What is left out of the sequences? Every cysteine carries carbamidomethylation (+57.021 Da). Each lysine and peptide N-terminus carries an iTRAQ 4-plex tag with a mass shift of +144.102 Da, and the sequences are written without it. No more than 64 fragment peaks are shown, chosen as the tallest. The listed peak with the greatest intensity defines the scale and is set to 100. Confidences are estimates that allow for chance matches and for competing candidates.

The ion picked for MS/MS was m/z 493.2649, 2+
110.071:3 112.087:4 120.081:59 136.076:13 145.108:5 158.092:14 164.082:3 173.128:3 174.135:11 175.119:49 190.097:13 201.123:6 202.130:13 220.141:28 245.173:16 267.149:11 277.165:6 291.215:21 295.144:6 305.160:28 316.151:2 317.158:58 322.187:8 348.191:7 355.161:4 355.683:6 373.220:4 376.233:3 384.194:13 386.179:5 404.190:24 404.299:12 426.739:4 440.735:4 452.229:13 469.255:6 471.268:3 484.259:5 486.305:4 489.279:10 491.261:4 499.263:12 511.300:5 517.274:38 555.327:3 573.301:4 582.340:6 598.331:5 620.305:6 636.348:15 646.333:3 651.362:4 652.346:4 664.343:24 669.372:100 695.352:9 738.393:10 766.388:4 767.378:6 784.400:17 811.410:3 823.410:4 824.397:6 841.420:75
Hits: {"GN(deam)SLFFR": "99%"}
Modified residues: deamidation on N2; Chemical formula: C43[13C]3H68N11[15N]O12; Calculated monoisotopic mass: 984.5151 Da; Bonds covered: 6 of 6; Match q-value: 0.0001; From protein: Mitochondrial carrier homolog 2 (Mtch2, Q791V5); Location: 281-287; Taxon: Mus musculus
Assigned peaks: 112.087: imm(R-17) | 120.081: imm(F) | 145.108: tag ion | 158.092: y1-17 | 173.128: int. SL-28 | 174.135: a1 | 175.119: y1 | 201.123: int. SL | 202.130: b1 | 267.149: int. FF-28 | 295.144: int. FF | 305.160: y2-17 | 316.151: int. N(deam)SL | 317.158: b2 | 322.187: y2 | 348.191: int. SLF | 384.194: y6-17^2 | 386.179: b3-18 | 404.190: b3 | 452.229: y3-17 | 469.255: y3 | 484.259: prec-18^2 | 489.279: a4 | 499.263: b4-18 | 517.274: b4 | 582.340: y4 | 636.348: a5 | 646.333: b5-18 | 651.362: y5-18 | 652.346: y5-17 | 664.343: b5 | 669.372: y5 | 766.388: y6-18 | 767.378: y6-17 | 784.400: y6 | 811.410: b6

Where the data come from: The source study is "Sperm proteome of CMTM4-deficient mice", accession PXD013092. Sample from Mus musculus. Conditions of this sample: material: sperm; itraq mix: Cmtm4 knockout and wild type. Proteolysis: trypsin. The mass spectrometer used for acquisition was Q Exactive.